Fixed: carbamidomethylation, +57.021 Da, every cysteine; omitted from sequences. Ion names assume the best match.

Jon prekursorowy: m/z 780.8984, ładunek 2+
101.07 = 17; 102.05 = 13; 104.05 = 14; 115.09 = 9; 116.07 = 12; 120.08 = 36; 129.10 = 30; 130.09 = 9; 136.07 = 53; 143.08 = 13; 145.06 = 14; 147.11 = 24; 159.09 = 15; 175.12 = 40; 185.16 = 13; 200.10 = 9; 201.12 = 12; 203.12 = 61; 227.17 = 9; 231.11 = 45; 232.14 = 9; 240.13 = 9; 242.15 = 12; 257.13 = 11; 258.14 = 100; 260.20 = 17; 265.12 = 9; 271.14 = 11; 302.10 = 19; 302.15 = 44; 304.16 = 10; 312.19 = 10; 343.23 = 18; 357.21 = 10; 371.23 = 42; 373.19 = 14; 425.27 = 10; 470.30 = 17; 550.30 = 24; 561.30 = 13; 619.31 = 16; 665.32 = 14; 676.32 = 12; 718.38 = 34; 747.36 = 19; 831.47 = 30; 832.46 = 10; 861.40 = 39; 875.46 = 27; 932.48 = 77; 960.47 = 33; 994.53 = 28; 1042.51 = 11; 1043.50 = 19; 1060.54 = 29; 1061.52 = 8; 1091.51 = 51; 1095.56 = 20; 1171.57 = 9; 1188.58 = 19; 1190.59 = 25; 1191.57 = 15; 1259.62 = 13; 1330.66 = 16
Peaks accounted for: y1 +R at 175.12, y2 +E at 304.16, y4 +FV at 550.30, y5 +D at 665.32, y7 +PI at 875.46, y8 +G at 932.48, y9 +Q at 1060.54, y10 +Q at 1188.58, y11 +A at 1259.62, y12 +A at 1330.66, b2 +MV at 231.11, b3 +A at 302.15, b4 +A at 373.19, y9-H2O at 1042.51, y9-NH3 at 1043.50, y10-NH3 at 1171.57, a2 at 203.12, internal VAA at 242.15, internal AAQ at 271.14, imm(Q) at 101.07, imm(E) at 102.05, imm(M) at 104.05, imm(F) at 120.08
Assignment: MVAAQQGPIDFVER
Chance of being right: 99%
Not ruled out: none in contention
Mods: none
Calculated mass: 1559.7766 Da
Mass error: +3.6 ppm
Bond coverage: 10 of 13
Precursor neutral mass: 1559.782 Da
Order not shown by the fragments: M1-V2, P8-I9, F11-V12

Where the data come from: The protein sample was treated with trypsin for digestion. MS instrument: Q Exactive HF-X.